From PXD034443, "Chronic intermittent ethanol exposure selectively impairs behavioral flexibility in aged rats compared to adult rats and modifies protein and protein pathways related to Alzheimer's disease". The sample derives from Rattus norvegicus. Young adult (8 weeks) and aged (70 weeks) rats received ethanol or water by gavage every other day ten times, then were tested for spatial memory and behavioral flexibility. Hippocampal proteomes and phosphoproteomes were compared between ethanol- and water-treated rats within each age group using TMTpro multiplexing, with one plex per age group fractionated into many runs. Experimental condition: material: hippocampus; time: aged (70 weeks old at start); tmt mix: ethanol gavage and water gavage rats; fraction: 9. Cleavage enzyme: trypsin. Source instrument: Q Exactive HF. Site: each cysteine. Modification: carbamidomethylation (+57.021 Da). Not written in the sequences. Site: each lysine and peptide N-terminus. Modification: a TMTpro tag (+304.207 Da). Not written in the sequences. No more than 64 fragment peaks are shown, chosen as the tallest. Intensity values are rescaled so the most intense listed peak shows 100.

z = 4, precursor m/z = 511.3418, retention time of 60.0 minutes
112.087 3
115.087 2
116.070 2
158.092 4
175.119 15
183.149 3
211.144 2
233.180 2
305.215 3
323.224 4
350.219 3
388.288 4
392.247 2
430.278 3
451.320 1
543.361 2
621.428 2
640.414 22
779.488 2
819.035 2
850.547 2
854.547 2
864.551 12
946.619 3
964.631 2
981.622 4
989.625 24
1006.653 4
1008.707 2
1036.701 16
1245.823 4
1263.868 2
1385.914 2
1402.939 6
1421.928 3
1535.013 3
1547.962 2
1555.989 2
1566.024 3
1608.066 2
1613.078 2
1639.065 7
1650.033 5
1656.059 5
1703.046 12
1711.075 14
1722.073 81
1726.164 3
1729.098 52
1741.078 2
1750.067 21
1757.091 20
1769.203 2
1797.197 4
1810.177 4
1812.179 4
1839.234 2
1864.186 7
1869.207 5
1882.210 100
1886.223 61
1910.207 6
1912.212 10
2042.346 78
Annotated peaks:
112.087 Imm-R-NH3
158.092 y1-NH3
175.119 y1
305.215 intact tag
392.247 b1
430.278 y4
543.361 y5
640.414 y6
779.488 y7-NH3
989.625 y9-NH3
1006.653 y9
1008.707 a4
1036.701 b4
1385.914 b7-NH3
1402.939 b7
1421.928 y10-NH3
1535.013 y11-NH3
1613.078 b9
1726.164 b10
1769.203 a11
1797.197 b11
2042.346 p
Top candidate: SVLKPLRPILAAR (very strong)
Modifications: only the fixed ones
Formula: C82[13C]14H170N22[15N]4O21
Calculated mass: 2041.3385 Da
Precursor error: -0.2 ppm
Share of listed intensity explained: 29%
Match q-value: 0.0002
Source protein: Ras and Rab interactor 1 (Rin1, P97680)
Location: 439-451
Protein's organism: Rattus norvegicus
Precursor neutral mass: 2041.338 Da
Residues the ladder does not order: V2-K4, P5-R7